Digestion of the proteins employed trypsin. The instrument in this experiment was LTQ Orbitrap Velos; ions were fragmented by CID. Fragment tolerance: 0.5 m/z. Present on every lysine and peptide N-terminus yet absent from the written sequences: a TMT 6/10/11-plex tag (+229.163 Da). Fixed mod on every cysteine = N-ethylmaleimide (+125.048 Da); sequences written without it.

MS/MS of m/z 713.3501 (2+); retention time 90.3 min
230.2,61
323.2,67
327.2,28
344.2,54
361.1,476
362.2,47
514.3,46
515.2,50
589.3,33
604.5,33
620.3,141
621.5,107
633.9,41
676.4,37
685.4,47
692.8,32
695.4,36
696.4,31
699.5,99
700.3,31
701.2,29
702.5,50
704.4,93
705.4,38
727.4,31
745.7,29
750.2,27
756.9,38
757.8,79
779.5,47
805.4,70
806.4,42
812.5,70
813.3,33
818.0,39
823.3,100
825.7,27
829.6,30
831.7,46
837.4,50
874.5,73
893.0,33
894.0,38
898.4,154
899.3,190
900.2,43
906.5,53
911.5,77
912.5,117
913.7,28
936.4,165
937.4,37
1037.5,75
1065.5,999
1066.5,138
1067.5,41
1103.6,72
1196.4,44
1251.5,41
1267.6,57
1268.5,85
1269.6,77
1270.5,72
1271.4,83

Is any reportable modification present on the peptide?
No, nothing to report.

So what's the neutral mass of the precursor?
That works out to 1424.686 Da: (m/z − 1.00728) × 2.

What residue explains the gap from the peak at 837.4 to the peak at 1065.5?
That is a gap of 228.1, so it matches cysteine (C) with N-ethylmaleimide (residue mass 228.1).

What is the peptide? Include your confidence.
MCSFLEWR, probability 99%

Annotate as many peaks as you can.
361.1 y2 or b1, 589.3 b2, 676.4 b3, 704.4 precursor-H2O 2+, 823.3 b4, 837.4 y6, 936.4 b5, 937.4 b5 13C, 1037.5 a6, 1065.5 y7, 1066.5 y7 13C, 1251.5 b7